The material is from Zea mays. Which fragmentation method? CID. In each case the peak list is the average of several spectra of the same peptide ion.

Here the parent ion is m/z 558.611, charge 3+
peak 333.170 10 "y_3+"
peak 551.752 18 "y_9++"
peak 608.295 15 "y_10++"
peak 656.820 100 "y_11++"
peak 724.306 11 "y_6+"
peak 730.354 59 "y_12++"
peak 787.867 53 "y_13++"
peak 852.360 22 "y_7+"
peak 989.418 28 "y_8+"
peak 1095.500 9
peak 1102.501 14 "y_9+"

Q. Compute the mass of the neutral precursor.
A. Result 1672.811 Da; calc: (m/z − 1.00728) × 3.

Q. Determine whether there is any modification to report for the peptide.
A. No, nothing to report.

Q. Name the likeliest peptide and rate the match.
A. VDFPILHQEFDDAK
Confidence: high, 99%
Alternatives: nothing close